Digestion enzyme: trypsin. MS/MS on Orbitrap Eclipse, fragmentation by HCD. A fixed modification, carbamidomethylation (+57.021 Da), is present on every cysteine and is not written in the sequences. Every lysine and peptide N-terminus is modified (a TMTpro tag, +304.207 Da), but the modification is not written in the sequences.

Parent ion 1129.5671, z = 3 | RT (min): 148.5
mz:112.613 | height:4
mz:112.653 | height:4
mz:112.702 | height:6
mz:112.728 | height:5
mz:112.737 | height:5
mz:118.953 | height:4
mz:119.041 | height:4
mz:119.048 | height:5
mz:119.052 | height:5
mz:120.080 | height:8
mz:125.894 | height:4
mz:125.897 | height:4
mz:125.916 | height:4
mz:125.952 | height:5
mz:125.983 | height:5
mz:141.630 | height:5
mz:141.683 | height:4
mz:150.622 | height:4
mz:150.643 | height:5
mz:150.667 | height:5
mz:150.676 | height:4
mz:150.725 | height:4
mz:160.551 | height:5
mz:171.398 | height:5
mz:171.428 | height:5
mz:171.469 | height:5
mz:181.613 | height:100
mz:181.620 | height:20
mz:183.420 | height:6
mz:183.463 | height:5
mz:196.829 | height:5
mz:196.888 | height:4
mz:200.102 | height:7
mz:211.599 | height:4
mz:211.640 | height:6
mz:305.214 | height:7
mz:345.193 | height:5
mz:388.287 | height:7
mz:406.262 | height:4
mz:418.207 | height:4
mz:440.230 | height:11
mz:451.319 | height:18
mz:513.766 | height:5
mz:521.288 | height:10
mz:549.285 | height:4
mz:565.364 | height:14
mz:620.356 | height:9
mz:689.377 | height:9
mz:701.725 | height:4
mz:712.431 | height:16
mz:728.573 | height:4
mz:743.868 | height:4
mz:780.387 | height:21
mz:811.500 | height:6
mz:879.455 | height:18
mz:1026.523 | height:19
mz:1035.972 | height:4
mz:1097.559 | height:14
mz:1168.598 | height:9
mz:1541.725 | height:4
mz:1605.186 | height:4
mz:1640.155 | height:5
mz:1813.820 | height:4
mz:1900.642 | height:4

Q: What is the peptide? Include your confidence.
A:
1. TDVCVFAAQEDLETM[+15.9949]QAFAQVFNK (confidence 99%)

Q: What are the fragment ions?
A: Imm-F = 120.080, cleaved tag = 305.214, b1 = 406.262, int. FAAQ = 418.207, y1 = 451.319, b2 = 521.288, y2 = 565.364, b3 = 620.356, y3 = 712.431, b4 = 780.387, y4 = 811.500, b5 = 879.455, b6 = 1026.523, b7 = 1097.559, b8 = 1168.598

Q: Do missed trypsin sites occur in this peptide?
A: Zero missed sites.

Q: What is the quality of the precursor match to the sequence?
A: Calculated m/z: 1129.5679; error: -0.7 ppm.